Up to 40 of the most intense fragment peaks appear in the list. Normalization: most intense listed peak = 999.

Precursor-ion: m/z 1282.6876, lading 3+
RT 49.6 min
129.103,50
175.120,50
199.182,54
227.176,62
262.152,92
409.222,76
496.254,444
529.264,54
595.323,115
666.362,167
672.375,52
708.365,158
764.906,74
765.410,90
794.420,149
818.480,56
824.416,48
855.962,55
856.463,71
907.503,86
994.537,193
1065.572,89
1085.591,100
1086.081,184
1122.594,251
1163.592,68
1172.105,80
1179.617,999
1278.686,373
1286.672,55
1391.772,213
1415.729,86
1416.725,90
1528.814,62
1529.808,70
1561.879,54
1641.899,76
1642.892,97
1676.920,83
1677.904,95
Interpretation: ILYGGSVKPDNAAELLSLDNVDGLLVGGASLQAVSFSR
Probability: 99%
Chemical formula: C170H277N45O56
Calculated mass: 3845.0211 Da
Precursor error: +5.2 ppm
Bond coverage: 22 of 37
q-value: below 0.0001
Protein's organism: Nitratidesulfovibrio vulgaris
Residues whose order the peaks leave open: Y3-K8, P9-A13, S17-V21, G23-L24
Marked peaks:
175.120 y1
199.182 a2
227.176 b2
262.152 y2
409.222 y3
496.254 y4
595.323 y5
666.362 y6
672.375 b7-H2O
708.365 b14 2+
764.906 b15 2+
765.410 b15 2+ iso1
794.420 y7
818.480 b8
855.962 b17-H2O 2+
856.463 b17-H2O 2+ iso1
907.503 y8
994.537 y9
1065.572 y10
1122.594 y11
1179.617 y12
1278.686 y13
1286.672 b13
1391.772 y14
1415.729 b14
1416.725 b14 iso1
1528.814 b15
1529.808 b15 iso1
1561.879 y16
1641.899 b16
1642.892 b16 iso1
1676.920 y17

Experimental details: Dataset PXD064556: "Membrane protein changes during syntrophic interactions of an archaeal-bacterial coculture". Species listed for the study: Nitratidesulfovibrio vulgaris str. Hildenborough and Methanococcus maripaludis S2. Experimental condition: material: whole cells; medium: CCMA medium, anaerobic, 37 °C; time: stationary phase. Proteolytic enzyme: trypsin. Run on Orbitrap Exploris 480, fragmented with HCD.